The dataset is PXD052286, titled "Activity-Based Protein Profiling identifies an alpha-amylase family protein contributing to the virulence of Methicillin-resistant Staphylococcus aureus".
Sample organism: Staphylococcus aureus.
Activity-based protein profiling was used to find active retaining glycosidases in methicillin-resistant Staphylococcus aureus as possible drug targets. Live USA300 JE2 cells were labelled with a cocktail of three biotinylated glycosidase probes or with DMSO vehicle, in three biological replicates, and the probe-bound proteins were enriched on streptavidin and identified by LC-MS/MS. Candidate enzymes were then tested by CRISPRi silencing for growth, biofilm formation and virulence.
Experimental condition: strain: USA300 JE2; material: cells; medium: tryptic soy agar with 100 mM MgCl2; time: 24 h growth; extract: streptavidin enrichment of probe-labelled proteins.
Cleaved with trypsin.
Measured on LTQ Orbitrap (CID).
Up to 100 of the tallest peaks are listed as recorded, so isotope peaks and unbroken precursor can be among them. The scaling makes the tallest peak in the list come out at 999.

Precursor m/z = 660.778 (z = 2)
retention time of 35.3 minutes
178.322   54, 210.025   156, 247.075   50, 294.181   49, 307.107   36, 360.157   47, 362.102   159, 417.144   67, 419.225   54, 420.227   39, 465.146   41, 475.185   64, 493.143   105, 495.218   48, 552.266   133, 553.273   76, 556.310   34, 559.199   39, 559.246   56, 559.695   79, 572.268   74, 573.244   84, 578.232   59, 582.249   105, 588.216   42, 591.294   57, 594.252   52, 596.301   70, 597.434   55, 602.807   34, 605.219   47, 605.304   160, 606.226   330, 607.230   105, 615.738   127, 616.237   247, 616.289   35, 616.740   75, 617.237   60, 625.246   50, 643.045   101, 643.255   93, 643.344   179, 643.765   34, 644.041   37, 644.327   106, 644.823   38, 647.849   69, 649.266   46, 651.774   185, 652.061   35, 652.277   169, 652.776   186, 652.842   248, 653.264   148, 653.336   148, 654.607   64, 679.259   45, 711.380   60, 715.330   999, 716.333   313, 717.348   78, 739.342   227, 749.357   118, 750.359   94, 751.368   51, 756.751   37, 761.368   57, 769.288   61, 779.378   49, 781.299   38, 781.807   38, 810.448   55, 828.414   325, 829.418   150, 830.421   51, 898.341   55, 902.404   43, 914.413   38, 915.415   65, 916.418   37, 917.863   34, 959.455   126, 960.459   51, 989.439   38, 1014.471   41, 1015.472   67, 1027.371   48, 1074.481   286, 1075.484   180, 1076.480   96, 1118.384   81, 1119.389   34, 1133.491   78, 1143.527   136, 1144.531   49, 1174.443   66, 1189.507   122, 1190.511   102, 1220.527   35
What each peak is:
m/z 294.18: y2+ +FK
m/z 552.27: y4+ +EE
m/z 715.33: y5+ +Y
m/z 828.41: y6+ +I
m/z 959.46: y7+ +M
m/z 1074.48: y8+ +D
m/z 1189.51: y9+ +D
m/z 247.08: b2+ +MD
m/z 362.10: b3+ +D
m/z 493.14: b4+ +M
m/z 606.23: b5+ +I
m/z 769.29: b6+ +Y
m/z 898.34: b7+ +E
m/z 1027.37: b8+ +E
m/z 1174.44: b9+ +F
m/z 588.22: b5-H2O+
m/z 465.15: a4+
m/z 578.23: a5+
m/z 651.77: parent-H2O++
m/z 360.16: internal DMI
m/z 475.19: internal DDMI
m/z 553.27: y4+ 13C
m/z 607.23: b5+ 13C
m/z 652.28: parent-H2O++ 13C
m/z 652.78: parent-H2O++ 13C2
m/z 716.33: y5+ 13C
m/z 829.42: y6+ 13C
m/z 830.42: y6+ 13C2
m/z 960.46: y7+ 13C
m/z 1075.48: y8+ 13C
m/z 1076.48: y8+ 13C2
m/z 1190.51: y9+ 13C
Proposed sequence: MDDMIYEEFK - 99%
Formula: C58H85N11O20S2
Intensity explained: 49%
Bond coverage: 9 of 9
Measured neutral mass: 1319.541 Da
Residues the ladder does not order: none